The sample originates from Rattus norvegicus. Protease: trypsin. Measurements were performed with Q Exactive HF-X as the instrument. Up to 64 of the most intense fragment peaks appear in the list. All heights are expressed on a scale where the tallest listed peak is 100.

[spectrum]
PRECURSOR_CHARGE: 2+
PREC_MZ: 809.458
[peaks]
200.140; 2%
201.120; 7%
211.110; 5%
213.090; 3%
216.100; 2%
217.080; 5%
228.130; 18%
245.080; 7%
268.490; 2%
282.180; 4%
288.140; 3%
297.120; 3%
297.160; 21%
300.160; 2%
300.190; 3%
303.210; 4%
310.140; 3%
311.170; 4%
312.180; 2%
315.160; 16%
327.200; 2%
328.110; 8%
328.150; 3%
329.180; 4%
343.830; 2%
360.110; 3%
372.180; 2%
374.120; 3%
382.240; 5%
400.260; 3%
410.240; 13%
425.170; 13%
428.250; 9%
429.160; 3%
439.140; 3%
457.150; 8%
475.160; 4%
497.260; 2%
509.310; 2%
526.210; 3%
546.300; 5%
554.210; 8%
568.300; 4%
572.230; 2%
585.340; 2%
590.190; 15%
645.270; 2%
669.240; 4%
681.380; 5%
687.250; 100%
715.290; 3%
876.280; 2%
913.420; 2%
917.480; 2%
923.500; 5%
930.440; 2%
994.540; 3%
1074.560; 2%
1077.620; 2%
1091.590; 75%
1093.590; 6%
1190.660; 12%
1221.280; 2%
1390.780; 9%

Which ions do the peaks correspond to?
y2 +HR at 312.180 | y4 +NA at 497.260 | y5 +A at 568.300 | y6 +I at 681.380 | y8 +LE at 923.500 | y9 +A at 994.540 | y10 +P at 1091.590 | y10^2+ at 546.300 | y11 +V at 1190.660 | y13 +SI at 1390.780 | b2 +VQ at 228.130 | b3 +S at 315.160 | b4 +I at 428.250 | y10-17 at 1074.560 | b2-17 at 211.110 | b3-18 at 297.160 | b4-18 at 410.240 | b5-18 at 509.310 | a2 at 200.140 | int. PAL at 282.180 | int. SIV at 300.190 | int. QSI-18 at 311.170 | int. QSI at 329.180

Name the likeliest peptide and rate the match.
VQSIVPALEIANAHR
Reliability: secure

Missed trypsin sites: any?
Missed cleavages: none.

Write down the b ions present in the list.
b2, b3 and b4.

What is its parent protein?
60 kDa heat shock protein, mitochondrial (Hspd1, P63039), residues 254 to 268 (not unique: other genes encoding it, 1).